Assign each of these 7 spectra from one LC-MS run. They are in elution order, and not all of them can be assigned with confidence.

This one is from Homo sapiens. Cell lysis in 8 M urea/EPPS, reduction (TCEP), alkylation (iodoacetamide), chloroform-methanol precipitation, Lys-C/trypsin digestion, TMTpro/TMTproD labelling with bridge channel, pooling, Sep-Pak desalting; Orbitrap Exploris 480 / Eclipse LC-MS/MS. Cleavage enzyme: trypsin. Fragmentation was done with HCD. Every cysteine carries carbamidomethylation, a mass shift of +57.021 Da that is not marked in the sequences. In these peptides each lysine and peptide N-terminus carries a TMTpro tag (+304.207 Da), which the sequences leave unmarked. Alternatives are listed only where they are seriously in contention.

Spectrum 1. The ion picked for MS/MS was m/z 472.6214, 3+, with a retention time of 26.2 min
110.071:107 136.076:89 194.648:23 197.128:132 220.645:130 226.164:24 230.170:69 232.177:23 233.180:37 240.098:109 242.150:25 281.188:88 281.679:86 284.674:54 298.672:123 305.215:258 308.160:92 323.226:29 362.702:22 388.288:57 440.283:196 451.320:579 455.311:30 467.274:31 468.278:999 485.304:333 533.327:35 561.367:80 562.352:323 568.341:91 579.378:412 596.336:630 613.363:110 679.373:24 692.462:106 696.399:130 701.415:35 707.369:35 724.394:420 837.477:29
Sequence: GPPGE[Dehydrated]IGAK
ID confidence: probable
Precursor mass error: -0.4 ppm
Marked peaks: {"451.32": "y1", "226.16": "y1^2+", "579.38": "y3", "692.46": "y4", "613.36": "b4", "724.39": "b5", "837.48": "b6", "561.37": "y3-H2O", "562.35": "y3-NH3", "281.68": "y3-NH3^2+", "696.40": "a5", "242.15": "int. IGA", "305.22": "intact tag"}

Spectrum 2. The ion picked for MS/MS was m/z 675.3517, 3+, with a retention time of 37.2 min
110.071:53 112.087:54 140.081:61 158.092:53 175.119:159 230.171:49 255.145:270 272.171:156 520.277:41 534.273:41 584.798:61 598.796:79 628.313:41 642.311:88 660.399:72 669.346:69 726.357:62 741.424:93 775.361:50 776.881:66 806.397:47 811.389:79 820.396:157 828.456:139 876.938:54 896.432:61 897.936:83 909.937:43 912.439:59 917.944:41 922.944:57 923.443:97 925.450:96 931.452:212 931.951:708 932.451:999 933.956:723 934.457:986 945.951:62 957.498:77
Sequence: GLGAGAGAGEESPATSLPR + a sodium ion in place of a proton (+21.982 Da) (site open)
ID confidence: uncertain
Marked peaks: {"175.12": "y1", "272.17": "y2", "741.42": "y7", "828.46": "y8", "957.50": "y9", "775.36": "y17^2+", "660.40": "b5", "158.09": "y1-NH3", "255.15": "y2-NH3", "669.35": "precursor-H2O^3+", "112.09": "imm(R-NH3)"}

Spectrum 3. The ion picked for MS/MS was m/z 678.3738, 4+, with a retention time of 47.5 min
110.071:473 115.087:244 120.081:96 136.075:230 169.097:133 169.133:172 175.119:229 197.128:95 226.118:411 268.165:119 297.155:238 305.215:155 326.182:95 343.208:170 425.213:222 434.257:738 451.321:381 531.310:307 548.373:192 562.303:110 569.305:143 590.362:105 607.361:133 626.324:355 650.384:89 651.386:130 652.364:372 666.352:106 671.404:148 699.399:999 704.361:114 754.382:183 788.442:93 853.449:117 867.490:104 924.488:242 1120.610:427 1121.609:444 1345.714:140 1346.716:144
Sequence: EPPAPAQQLQPQPVAVQGPEPAR at M+1
ID confidence: secure
Marked peaks: {"175.12": "y1", "343.21": "y3", "569.31": "y5", "626.32": "y6", "754.38": "y7", "853.45": "y8", "924.49": "y9", "1120.61": "y11", "1345.71": "y13", "434.26": "b1", "531.31": "b2", "699.40": "b4", "867.49": "b6", "326.18": "y3-NH3", "671.40": "a4", "169.10": "int. PA", "169.13": "int. PV-CO", "197.13": "int. PV", "226.12": "int. QP", "268.17": "int. PVA", "297.16": "int. PAQ", "425.21": "int. PAQQ", "666.35": "int. PAQQLQ", "305.22": "intact tag", "1121.61": "y11 isotope", "1346.72": "y13 isotope"}

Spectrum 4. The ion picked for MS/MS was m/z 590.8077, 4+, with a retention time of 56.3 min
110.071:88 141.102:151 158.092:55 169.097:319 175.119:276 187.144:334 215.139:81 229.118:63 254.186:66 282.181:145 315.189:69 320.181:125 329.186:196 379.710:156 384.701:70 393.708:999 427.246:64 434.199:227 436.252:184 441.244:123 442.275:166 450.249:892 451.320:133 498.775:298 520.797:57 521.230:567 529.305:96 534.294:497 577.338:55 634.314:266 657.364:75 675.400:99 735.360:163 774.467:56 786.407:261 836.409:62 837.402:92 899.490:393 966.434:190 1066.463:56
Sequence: HSQELPAILDDTTLSGSDR at M+1
ID confidence: secure
Marked peaks: {"175.12": "y1", "434.20": "y4", "521.23": "y5", "634.31": "y6", "735.36": "y7", "836.41": "y8", "1066.46": "y10", "442.28": "b1", "529.31": "b2", "657.36": "b3", "329.19": "b3^2+", "786.41": "b4", "393.71": "b4^2+", "899.49": "b5", "450.25": "b5^2+", "498.78": "b6^2+", "534.29": "b7^2+", "158.09": "y1-NH3", "320.18": "b3-H2O^2+", "384.70": "b4-H2O^2+", "441.24": "b5-H2O^2+", "141.10": "int. PA-CO", "169.10": "int. PA", "187.14": "int. TL-CO", "215.14": "int. TL", "229.12": "int. LD", "282.18": "int. LPA", "110.07": "imm(H)"}

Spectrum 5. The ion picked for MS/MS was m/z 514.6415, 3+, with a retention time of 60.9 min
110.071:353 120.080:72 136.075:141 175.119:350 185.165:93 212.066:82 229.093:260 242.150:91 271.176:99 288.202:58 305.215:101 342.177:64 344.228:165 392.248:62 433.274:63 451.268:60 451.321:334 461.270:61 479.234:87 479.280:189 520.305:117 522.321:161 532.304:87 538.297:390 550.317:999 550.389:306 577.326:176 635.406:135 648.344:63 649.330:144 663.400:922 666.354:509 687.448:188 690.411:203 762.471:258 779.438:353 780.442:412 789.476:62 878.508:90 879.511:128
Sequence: SSALVIQSYIR at M+1
ID confidence: secure
Marked peaks: {"175.12": "y1", "288.20": "y2", "451.27": "y3", "538.30": "y4", "666.35": "y5", "779.44": "y6", "878.51": "y7", "392.25": "b1", "479.28": "b2", "550.32": "b3", "663.40": "b4", "762.47": "b5", "271.18": "y2-NH3", "648.34": "y5-H2O", "649.33": "y5-NH3", "461.27": "b2-H2O", "532.30": "b3-H2O", "522.32": "a3", "635.41": "a4", "242.15": "int. IQ", "136.08": "imm(Y)", "305.22": "intact tag", "780.44": "y6 isotope", "879.51": "y7 isotope"}

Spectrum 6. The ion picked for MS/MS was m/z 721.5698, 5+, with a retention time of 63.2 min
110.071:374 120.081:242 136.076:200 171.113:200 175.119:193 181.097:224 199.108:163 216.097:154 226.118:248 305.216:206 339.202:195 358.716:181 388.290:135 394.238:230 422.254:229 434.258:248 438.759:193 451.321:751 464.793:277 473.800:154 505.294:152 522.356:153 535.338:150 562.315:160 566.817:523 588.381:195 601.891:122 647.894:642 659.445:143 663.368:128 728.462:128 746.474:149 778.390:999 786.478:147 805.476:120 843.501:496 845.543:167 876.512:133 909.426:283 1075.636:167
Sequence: EAGTDMQESQPTVGLDDETPQLLGPTHK at M+1
ID confidence: probable
Marked peaks: {"451.32": "y1", "588.38": "y2", "786.48": "y4", "843.50": "y5", "422.25": "y5^2+", "535.34": "y7^2+", "647.89": "y9^2+", "434.26": "b1", "505.29": "b2", "562.32": "b3", "663.37": "b4", "778.39": "b5", "909.43": "b6", "171.11": "int. GL", "181.10": "int. PT-H2O", "199.11": "int. PT", "216.10": "int. SQ", "226.12": "int. QP", "339.20": "int. PQL", "110.07": "imm(H)", "305.22": "intact tag"}

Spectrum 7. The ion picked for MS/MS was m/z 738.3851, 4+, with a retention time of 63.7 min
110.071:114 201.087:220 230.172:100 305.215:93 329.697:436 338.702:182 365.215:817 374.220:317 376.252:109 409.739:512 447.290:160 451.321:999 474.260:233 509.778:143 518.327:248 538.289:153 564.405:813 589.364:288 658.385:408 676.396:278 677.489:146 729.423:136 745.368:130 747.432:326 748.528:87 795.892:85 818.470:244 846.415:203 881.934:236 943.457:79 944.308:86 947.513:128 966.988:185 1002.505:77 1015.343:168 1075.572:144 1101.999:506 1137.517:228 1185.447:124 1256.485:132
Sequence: AAAASAAEAGIATTGTEDSDDALLK plus a sodium ion in place of a proton (+21.982 Da), site not determined
ID confidence: probable
Marked peaks: {"451.32": "y1", "564.41": "y2", "677.49": "y3", "748.53": "y4", "745.37": "y11^2+", "795.89": "y12^2+", "846.42": "y13^2+", "881.93": "y14^2+", "966.99": "y16^2+", "1002.51": "y17^2+", "376.25": "b1", "447.29": "b2", "518.33": "b3", "589.36": "b4", "676.40": "b5", "747.43": "b6", "818.47": "b7", "947.51": "b8", "1075.57": "b10", "658.39": "b5-H2O", "729.42": "b6-H2O", "201.09": "int. AE", "305.22": "intact tag"}